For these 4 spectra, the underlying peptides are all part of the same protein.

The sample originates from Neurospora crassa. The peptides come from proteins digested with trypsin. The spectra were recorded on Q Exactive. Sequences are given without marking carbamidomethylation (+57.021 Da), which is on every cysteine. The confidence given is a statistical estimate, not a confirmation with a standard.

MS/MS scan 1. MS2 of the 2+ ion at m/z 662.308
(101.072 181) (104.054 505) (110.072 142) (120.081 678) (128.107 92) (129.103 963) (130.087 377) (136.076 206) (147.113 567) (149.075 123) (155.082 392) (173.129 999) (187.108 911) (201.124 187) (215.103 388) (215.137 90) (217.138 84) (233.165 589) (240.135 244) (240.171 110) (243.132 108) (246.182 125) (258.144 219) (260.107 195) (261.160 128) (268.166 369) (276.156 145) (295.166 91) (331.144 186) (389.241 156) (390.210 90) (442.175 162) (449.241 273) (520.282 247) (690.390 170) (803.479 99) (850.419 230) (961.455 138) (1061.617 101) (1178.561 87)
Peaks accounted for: 129.10 y1-H2O, 187.11 a2, 147.11 y1, 104.05 M immonium, 215.10 b2, 130.09 y1-NH3, 520.28 y4, 850.42 y7, 258.14 y2-H2O, 331.14 internal CGI, 101.07 Q immonium, 690.39 y6, 389.24 y3, 276.16 y2, 961.46 y8-NH3
Call: DVMQCGIMLEK
Certainty: 99%

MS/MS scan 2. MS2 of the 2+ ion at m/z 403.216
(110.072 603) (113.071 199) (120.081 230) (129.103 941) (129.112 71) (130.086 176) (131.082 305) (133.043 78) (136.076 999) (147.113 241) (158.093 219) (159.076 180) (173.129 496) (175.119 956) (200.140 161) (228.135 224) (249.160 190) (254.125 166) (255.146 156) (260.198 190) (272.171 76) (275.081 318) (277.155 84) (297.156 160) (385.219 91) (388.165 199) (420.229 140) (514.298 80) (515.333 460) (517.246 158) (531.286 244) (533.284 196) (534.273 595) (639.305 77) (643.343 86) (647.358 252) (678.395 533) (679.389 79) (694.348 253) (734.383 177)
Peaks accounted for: 129.10 y1-H2O, 534.27 y4, 131.08 a2, 647.36 y5, 147.11 y1, 388.17 internal INC, 260.20 y2, 159.08 b2, 734.38 y6, 130.09 y1-NH3, 517.25 y4-NH3, 420.23 y3, 133.04 C(cam) immonium
Call: ASINCLK
Certainty: 99%

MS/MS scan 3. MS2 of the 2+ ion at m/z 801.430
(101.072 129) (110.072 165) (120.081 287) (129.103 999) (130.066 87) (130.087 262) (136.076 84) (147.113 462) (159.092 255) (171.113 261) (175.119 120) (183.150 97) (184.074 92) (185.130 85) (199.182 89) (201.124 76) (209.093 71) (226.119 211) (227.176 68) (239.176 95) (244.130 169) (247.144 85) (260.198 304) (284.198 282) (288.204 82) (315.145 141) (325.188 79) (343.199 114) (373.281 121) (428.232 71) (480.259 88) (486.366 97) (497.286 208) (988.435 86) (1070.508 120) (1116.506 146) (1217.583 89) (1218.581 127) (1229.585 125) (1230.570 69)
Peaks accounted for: 129.10 y1-H2O, 147.11 y1, 260.20 y2, 130.09 y1-NH3, 159.09 W immonium, 226.12 b2-H2O, 244.13 b2, 1116.51 b9, 101.07 Q immonium, 1229.59 b10, 373.28 y3, 343.20 b3, 486.37 y4, 988.44 b8, 325.19 b3-H2O, 428.23 internal WQL
Call: KDVTNDEWQLIIK
Certainty: 99%

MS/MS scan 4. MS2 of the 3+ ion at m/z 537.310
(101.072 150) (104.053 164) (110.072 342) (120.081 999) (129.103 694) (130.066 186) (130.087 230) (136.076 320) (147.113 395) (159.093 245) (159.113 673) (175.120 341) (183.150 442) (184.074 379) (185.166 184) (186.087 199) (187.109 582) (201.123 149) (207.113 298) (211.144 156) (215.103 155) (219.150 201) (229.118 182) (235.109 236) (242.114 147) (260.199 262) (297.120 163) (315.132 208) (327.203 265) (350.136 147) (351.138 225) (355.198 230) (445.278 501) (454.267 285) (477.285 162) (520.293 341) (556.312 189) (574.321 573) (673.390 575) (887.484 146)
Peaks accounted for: 129.10 y1-H2O, 673.39 y6, 574.32 y5, 445.28 y4, 147.11 y1, 454.27 b5, 327.20 a4, 260.20 y2, 130.09 y1-NH3, 355.20 b4, 315.13 internal EGQ, 556.31 y5-H2O, 297.12 internal EGQ-H2O, 101.07 Q immonium, 242.11 b3, 887.48 y8
Call: SGPIVIGVDVVEGQLK
Certainty: 99%

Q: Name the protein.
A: Eukaryotic translation initiation factor 5B (NCU05270, Q7S829).

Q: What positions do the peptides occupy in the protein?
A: DVMQCGIMLEK (895-905), SGPIVIGVDVVEGQLK (981-996), ASINCLK (1071-1077), KDVTNDEWQLIIK (1082-1094).

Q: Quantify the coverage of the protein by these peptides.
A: Together they cover 47 out of 1102 residues (4%).